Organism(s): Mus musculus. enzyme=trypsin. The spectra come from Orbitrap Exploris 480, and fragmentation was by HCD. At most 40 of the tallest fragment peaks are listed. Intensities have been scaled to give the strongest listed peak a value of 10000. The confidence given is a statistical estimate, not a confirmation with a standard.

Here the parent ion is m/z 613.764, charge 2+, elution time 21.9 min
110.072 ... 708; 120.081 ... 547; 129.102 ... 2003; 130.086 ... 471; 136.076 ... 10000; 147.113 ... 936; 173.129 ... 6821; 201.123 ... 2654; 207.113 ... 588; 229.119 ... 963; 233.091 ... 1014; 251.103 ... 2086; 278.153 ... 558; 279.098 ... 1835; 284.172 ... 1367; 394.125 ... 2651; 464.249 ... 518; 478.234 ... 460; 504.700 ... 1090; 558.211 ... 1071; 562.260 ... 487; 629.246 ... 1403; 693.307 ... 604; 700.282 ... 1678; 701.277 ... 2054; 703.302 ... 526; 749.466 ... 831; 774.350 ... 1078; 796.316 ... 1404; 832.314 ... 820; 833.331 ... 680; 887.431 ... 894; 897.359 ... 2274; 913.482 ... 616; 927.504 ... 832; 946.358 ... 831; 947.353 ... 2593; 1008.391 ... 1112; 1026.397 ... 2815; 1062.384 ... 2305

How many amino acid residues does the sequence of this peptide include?
10 residues.

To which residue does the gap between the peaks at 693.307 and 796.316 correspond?
Delta = 103.009; match: cysteine (C) (residue mass 103.009).

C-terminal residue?
Lysine, written K.

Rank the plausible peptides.
SLETCMYDHK [99%]

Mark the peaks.
  110.072 imm. H
  129.102 y(1)-H2O
  130.086 y(1)-NH3
  136.076 imm. Y
  147.113 y(1)
  173.129 a(2)
  201.123 b(2)
  251.103 internal YD-CO
  279.098 internal YD
  284.172 y(2)
  504.700 y(8)-H2O^2+
  562.260 y(4)
  693.307 y(5)
  796.316 y(6)
  897.359 y(7)
  1008.391 y(8)-H2O
  1026.397 y(8)

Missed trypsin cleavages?
Missed cleavages: none.

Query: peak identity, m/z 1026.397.
You are looking at y(8) at m/z 1026.397, which corresponds to the last 8 residues (ETCMYDHK), charge 1+.

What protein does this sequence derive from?
Cytoplasmic dynein 1 heavy chain 1 (Dync1h1, Q9JHU4), residues 861 to 870.

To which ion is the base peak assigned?
The peak at m/z 136.076 is assigned to imm. Y, which represents the immonium ion of tyrosine.